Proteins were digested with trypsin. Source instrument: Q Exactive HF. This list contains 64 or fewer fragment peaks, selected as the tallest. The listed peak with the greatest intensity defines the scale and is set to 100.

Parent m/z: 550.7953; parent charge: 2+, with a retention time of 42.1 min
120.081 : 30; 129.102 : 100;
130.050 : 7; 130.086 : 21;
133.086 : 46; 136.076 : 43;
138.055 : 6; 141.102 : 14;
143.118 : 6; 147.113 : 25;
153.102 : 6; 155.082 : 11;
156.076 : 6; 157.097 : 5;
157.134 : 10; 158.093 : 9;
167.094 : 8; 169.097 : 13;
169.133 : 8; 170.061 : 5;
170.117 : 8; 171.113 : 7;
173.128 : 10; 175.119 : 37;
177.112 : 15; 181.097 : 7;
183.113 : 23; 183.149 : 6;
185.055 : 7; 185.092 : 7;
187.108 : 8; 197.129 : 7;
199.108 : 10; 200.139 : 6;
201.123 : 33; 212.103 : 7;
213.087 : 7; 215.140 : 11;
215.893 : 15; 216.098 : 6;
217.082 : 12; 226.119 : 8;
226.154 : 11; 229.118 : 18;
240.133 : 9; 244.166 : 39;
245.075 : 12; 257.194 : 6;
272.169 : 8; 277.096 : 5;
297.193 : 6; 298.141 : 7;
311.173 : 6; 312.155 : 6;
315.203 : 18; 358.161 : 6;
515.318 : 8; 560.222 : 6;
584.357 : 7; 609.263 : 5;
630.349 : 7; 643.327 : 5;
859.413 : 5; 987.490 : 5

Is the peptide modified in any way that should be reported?
None to report.

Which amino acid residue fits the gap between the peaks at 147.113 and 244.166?
Gap: 97.053 | Match: proline (P) | Residue mass: 97.053

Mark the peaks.
129.10,y(1)-H2O
244.17,y(2)
201.12,a(2)
147.11,y(1)
130.09,y(1)-NH3
229.12,b(2)
315.20,y(3)
226.15,y(2)-H2O
515.32,y(5)
630.35,y(6)
358.16,b(3)
297.19,y(3)-H2O

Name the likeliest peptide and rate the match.
- IDEIDSIAPK 99%

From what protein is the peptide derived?
AAA ATPase cdc48 (AnigIFM63604_009816, A0A9W5ZSC7, Aspergillus niger), residues 321 to 330 (not unique: other genes encoding it, 8).

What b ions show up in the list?
b2 and b3.

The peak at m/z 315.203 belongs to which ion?
m/z: 315.203 | Ion: y(3) | Description: the last 3 residues (APK), charge 1+

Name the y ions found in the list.
y1, y2, y3, y5 and y6.